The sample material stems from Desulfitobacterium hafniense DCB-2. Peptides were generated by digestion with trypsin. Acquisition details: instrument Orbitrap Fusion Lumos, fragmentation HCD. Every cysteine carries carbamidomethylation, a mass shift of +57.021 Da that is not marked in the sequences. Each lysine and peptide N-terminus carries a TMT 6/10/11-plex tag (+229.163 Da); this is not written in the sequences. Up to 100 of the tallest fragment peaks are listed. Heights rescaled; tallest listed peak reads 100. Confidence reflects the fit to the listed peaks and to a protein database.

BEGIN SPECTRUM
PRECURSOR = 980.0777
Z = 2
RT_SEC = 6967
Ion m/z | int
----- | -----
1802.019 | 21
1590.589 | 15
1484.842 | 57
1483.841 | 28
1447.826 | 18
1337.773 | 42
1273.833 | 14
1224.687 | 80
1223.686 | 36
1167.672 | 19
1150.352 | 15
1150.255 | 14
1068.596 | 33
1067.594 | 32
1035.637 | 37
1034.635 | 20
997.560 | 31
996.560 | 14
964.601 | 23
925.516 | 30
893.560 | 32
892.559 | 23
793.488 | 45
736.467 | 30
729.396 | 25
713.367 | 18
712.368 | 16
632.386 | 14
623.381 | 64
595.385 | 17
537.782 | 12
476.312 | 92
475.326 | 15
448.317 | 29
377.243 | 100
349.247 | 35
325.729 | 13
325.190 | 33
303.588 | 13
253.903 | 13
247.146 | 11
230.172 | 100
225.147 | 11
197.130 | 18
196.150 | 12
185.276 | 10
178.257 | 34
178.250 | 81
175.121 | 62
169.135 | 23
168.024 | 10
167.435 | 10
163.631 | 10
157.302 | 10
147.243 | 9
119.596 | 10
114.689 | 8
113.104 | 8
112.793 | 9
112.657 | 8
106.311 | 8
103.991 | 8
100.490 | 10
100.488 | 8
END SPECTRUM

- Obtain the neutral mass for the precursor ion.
  1958.141 Da [(m/z − 1.00728) × 2].

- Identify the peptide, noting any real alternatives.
  FVFIGVAAPVPVQTER
Chance of being right: 0.99

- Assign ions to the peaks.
  169.135,int. PV-CO
175.121,y1
197.130,int. PV
230.172,tag ion
247.146,int. VF
325.190,int. PVQ
349.247,a1
377.243,b1
448.317,a2
476.312,b2
595.385,a3
623.381,b3
712.368,y6-NH3
729.396,y6
736.467,b4
793.488,b5
892.559,b6
925.516,y8
996.560,y9
1034.635,b8
1067.594,y10
1068.596,y10 isotope
1223.686,y12
1483.841,y14

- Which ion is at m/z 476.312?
  The ion b2 gives the peak at m/z 476.312; it corresponds to the first 2 residues (FV), charge 1+.

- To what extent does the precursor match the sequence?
  From the calculated m/z, 980.0669, an error of +11.0 ppm follows.

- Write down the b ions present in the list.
  b1, b2, b3, b4, b5, b6 and b8.